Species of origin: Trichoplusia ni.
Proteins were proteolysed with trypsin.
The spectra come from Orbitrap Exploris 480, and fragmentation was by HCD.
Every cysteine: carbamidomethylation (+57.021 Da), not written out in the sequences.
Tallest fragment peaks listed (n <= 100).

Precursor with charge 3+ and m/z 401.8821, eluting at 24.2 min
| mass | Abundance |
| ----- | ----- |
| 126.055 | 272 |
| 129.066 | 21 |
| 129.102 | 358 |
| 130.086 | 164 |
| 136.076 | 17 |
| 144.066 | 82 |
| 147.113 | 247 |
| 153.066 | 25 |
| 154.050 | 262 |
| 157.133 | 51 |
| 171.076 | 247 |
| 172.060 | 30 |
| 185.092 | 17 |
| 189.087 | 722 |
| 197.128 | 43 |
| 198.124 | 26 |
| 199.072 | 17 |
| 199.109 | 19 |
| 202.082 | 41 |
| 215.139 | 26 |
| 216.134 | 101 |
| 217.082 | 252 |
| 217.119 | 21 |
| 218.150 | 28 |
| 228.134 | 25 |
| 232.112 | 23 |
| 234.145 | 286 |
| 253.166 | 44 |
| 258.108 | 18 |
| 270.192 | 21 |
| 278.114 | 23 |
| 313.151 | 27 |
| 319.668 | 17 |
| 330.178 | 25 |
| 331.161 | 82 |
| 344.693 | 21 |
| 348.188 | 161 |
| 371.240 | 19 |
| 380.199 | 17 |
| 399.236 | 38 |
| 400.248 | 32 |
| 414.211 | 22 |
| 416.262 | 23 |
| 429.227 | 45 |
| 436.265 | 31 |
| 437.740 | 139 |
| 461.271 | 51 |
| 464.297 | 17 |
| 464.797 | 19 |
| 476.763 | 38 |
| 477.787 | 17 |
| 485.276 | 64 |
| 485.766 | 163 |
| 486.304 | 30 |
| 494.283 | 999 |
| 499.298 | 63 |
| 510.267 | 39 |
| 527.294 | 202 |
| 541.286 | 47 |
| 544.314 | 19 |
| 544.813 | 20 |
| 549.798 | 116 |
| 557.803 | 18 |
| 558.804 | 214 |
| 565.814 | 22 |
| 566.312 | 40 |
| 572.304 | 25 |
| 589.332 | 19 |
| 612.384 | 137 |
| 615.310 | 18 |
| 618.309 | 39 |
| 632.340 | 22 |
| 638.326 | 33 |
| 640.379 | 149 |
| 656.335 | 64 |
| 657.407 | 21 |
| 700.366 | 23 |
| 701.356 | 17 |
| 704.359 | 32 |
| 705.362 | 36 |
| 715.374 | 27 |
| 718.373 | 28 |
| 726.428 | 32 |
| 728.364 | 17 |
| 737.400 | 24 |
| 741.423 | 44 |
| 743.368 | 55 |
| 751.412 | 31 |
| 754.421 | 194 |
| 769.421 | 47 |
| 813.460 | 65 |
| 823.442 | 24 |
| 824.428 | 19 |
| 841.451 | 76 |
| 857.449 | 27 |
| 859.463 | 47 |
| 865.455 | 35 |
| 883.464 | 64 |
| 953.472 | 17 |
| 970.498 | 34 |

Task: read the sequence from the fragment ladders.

In neutral form, the 3+ precursor at m/z 401.8821 has a mass of 1202.624 Da.

Beginning at water plus a proton (19.018), read the y ions from the C-terminus:
y1 147.113: +128.095 = K
y2 234.145: +87.032 = S
y3 348.188: +114.043 = N
y4 461.271: +113.083 = L/I
y5 589.332: +128.061 = Q
y6 718.373: +129.041 = E
Taking the last y ion from MH+ leaves 485.26 = an open gap

b ladder (N-terminus first), start = proton (1.007):
b2 217.082: +216.075 = possibly D + T, or E + S (order not shown)
b? 615.310: +398.228 = an open gap
b? 743.368: +128.058 = Q
b? 970.498: +227.130 = possibly A + R, or L/I + N, or Q + V (order not shown)
Mass difference, last b ion to MH+ minus H2O: 215.12 = possibly K + S (order not shown)

Joining the ladders at b 217.082 and y 718.373: 269.18 = possibly L/I + R (order not shown)

That gives {216.075}{269.18}EQLNSK; these steps do not settle the rest. Read L as L or I.

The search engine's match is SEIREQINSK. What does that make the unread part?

216.075 Da is SE, whose residues add up to 216.075.
269.18 Da is IR, whose residues add up to 269.185.
Peptide mass: 1202.626 Da (calculated).

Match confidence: near certain, 99%
Assigned peaks:
147.113	y1
234.145	y2
348.188	y3
461.271	y4
589.332	y5
718.373	y6
437.740	y7^2+
494.283	y8^2+
558.804	y9^2+
217.082	b2
615.310	b5
743.368	b6
970.498	b8
129.102	y1-H2O
130.086	y1-NH3
216.134	y2-H2O
217.119	y2-NH3
330.178	y3-H2O
331.161	y3-NH3
572.304	y5-NH3
700.366	y6-H2O
857.449	y7-NH3
429.227	y7-NH3^2+
485.276	y8-H2O^2+
485.766	y8-NH3^2+
549.798	y9-H2O^2+
199.072	b2-H2O
953.472	b8-NH3
189.087	a2
715.374	a6
202.082	internal-NS
228.134	internal-IN
258.108	internal-EQ
270.192	internal-IR
399.236	internal-EIR
414.211	internal-REQ
527.294	internal-IREQ